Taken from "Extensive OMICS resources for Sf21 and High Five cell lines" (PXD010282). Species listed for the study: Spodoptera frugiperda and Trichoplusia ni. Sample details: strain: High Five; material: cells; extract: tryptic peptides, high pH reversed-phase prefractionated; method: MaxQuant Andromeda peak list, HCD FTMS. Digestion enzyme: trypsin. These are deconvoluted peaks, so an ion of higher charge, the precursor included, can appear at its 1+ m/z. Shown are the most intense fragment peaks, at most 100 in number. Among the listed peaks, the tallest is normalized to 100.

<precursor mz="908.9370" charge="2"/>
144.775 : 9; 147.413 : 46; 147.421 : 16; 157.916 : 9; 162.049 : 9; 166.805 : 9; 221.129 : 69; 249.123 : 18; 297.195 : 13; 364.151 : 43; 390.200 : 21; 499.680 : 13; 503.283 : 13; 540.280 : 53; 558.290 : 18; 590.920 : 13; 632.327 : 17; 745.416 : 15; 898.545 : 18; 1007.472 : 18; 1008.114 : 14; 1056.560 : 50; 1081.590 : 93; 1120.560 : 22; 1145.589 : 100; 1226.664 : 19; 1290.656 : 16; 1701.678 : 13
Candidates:
* TFDYGILDM[+15.9949]IELGADK | 99%
Theoretical neutral mass: 1815.8601 Da | Error: -0.3 ppm | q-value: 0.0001 | Source protein: Ribosome production factor 2 homolog (LOC113498256, A0A7E5W055) | Neutral mass: 1815.859 Da | Order not fixed by the main ion series: T1-F2, G5-I6, D8-M9, G13-K16
Annotated peaks:
ion	m/z
a2	221.13
b2	249.12
b3	364.15
y4	390.20
y5	503.28
y6	632.33
y7	745.42
y9	1007.47
y10-CH4SO	1056.56
y10	1120.56
y12-CH4SO	1226.66
y12	1290.66